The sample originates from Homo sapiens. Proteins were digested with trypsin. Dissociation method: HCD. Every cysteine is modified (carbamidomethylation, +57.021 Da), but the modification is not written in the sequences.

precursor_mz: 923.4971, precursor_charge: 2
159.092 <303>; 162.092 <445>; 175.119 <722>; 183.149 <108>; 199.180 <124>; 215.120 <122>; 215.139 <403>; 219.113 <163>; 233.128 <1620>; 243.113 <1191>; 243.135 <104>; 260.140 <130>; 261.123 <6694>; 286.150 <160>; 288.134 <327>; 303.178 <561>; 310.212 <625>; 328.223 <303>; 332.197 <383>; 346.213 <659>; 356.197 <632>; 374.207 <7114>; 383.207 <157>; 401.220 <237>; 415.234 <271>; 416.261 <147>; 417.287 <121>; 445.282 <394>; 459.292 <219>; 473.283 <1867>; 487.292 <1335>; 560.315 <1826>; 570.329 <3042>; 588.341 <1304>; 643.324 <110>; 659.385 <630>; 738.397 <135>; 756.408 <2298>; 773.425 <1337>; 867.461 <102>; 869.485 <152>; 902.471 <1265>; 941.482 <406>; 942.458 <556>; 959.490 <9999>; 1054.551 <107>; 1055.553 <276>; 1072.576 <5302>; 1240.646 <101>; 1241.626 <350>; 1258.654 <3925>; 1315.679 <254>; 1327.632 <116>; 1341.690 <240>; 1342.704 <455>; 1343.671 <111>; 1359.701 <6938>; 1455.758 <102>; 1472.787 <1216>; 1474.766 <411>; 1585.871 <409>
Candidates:
- (+42.01)-FALITWIGENVSGLQR (99%)
Theoretical neutral mass: 1844.9785 Da
Bond coverage: 14 of 15
Species: Homo sapiens
Ion assignments: 175.119 = y1, 303.178 = y2, 416.261 = y3, 473.283 = y4, 560.315 = y5, 659.385 = y6, 773.425 = y7, 902.471 = y8, 959.490 = y9, 1072.576 = y10, 1258.654 = y11, 1359.701 = y12, 1472.787 = y13, 1585.871 = y14, 261.123 = b2, 374.207 = b3, 487.292 = b4, 588.341 = b5, 286.150 = y2-NH3, 941.482 = y9-H2O, 942.458 = y9-NH3, 1240.646 = y11-H2O, 1241.626 = y11-NH3, 1341.690 = y12-H2O, 1455.758 = y13-NH3, 243.113 = b2-H2O, 356.197 = b3-H2O, 570.329 = b5-H2O, 756.408 = b6-H2O, 869.485 = b7-H2O, 1055.553 = b9-H2O, 162.092 = a1, 233.128 = a2, 346.213 = a3, 215.139 = internal-IT, 260.140 = internal-TW-CO, 288.134 = internal-TW, 310.212 = internal-LIT-H2O, 328.223 = internal-LIT, 383.207 = internal-ITW-H2O, 401.220 = internal-ITW, 159.092 = imm(W)